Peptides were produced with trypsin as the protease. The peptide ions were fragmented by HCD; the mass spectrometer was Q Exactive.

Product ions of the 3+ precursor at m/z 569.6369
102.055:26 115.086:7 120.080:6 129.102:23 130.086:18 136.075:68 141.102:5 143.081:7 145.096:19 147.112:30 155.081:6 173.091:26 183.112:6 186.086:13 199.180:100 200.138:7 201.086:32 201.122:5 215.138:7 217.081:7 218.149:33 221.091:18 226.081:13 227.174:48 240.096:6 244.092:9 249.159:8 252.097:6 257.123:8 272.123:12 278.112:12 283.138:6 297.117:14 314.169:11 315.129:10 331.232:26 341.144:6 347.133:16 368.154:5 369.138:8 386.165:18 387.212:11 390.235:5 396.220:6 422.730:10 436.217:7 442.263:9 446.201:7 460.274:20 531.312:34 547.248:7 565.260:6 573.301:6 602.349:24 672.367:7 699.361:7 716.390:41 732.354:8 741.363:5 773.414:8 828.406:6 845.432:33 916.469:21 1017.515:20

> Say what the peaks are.
147.112 = y1; 218.149 = y2; 331.232 = y3; 460.274 = y4; 531.312 = y5; 602.349 = y6; 716.390 = y7; 845.432 = y8; 916.469 = y9; 1017.515 = y10; 227.174 = b2; 390.235 = b3; 129.102 = y1-H2O; 130.086 = y1-NH3; 200.138 = y2-H2O; 201.122 = y2-NH3; 442.263 = y4-H2O; 699.361 = y7-NH3; 828.406 = y8-NH3; 732.354 = y15-NH3++; 573.301 = b6-H2O; 672.367 = b7-H2O; 773.414 = b8-H2O; 199.180 = a2; 115.086 = internal AA-CO; 143.081 = internal AA; 145.096 = internal TA-CO; 155.081 = internal TA-H2O; 173.091 = internal TA; 186.086 = internal NA; 201.086 = internal AE; 221.091 = internal YG; 226.081 = internal EN-H2O; 244.092 = internal EN; 257.123 = internal NAA; 272.123 = internal AAE; 278.112 = internal YGG; 297.117 = internal AEN-H2O; 314.169 = internal AEL; 315.129 = internal AEN; 386.165 = internal AENA; 102.055 = imm E; 136.075 = imm Y

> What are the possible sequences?
#1 ILYGGSVTAENAAELAK - near certain, 99%

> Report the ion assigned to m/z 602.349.
The ion observed at m/z 602.349 is y6. It represents the last 6 residues (AAELAK), charge 1+.